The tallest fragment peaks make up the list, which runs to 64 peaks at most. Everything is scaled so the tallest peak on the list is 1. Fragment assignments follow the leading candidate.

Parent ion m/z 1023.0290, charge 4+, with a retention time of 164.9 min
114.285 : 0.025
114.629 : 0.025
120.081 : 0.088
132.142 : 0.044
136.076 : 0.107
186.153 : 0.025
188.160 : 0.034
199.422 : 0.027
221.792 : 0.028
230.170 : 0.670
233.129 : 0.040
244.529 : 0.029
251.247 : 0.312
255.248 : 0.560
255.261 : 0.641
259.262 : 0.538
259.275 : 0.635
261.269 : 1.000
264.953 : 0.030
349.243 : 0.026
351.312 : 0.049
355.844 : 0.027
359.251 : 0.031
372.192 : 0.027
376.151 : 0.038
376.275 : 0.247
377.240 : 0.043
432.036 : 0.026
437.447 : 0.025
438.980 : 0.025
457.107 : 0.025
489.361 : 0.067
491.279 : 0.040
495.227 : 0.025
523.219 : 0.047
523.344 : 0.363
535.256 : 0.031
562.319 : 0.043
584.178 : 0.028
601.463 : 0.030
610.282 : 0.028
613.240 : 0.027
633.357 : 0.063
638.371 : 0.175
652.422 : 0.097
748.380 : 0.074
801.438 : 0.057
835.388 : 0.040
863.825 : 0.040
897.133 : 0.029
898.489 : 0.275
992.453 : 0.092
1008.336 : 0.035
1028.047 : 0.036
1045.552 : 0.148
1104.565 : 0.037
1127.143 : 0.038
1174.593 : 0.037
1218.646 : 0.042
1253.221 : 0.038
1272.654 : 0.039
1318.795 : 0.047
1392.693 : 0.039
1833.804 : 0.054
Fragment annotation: 376.275 y1 +K(tmt), 523.344 y2 +F, 638.371 y3 +D, 801.438 y4 +Y, 898.489 y5 +P, 1045.552 y6 +F, 1174.593 y7 +E, 1392.693 y9 +AF, 377.240 b1 +(tmt)-F, 491.279 b2 +N, 562.319 b3 +A, 633.357 b4 +A, 748.380 b5 +D, 992.453 b7 +ED, 359.251 y1-NH3, 349.243 a1, 376.151 PYD internal, 495.227 AFEF internal, 523.219 FPYD internal, 120.081 immonium F, 136.076 immonium Y, 230.170 tag ion
Candidate peptides:
* (tmt)-FNAADEDK(tmt)DGALNEK(tmt)EYVAFEFPYDFK(tmt) (99%)
Chemical formula: C178[13C]16H282N36[15N]4O56
Calculated mass: 4088.0867 Da
Precursor error: +0.1 ppm
Intensity explained: 35%
From protein: Reticulocalbin-3 (MGAL_10B027368, A0A8B6F3F2)
Residues: 175-201
Neutral mass: 4088.087 Da
Order taken from the database: E6-D7, K8-V18, A19-F20

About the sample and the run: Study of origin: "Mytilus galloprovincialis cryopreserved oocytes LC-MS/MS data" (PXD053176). The biological material was derived from Mytilus galloprovincialis. The protease used was trypsin. For these measurements the instrument was LTQ Orbitrap Elite.